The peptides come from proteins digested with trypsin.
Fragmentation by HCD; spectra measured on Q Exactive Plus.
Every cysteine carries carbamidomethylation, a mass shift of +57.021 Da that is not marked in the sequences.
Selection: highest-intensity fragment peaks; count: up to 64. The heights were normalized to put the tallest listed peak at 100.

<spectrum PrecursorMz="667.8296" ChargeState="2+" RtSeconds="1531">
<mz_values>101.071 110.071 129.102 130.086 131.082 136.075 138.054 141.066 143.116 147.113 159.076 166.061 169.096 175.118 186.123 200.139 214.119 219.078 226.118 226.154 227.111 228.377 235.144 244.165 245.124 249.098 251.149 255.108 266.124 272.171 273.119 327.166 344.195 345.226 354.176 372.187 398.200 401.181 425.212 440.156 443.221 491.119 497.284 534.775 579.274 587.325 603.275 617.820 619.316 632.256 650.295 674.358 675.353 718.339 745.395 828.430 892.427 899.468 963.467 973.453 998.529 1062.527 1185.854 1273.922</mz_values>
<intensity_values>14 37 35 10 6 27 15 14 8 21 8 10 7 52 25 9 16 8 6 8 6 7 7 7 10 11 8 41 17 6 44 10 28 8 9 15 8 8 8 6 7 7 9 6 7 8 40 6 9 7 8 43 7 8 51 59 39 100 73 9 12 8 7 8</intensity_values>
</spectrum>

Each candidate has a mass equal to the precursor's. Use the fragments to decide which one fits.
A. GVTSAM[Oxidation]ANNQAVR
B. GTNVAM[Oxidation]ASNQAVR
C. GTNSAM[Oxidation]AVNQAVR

GTNVAM[Oxidation]ASNQAVR, candidate B. Tally of matched b and y ions: 3 for A, 12 for B and 6 for C.

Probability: 0.99
Identified fragments: imm(Q) at 101.07 | a2 at 131.08 | b2-H2O at 141.07 | b2 at 159.08 | y1 at 175.12 | a3 at 245.12 | b3-H2O at 255.11 | b3 at 273.12 | a4 at 344.20 | y3 at 345.23 | b4-H2O at 354.18 | b4 at 372.19 | b5-H2O at 425.21 | b5 at 443.22 | y5 at 587.33 | y6 at 674.36 | y7 at 745.40 | y8-CH4SO at 828.43 | y8 at 892.43 | y9-CH4SO at 899.47 | y9 at 963.47 | y10-CH4SO at 998.53 | y10 at 1062.53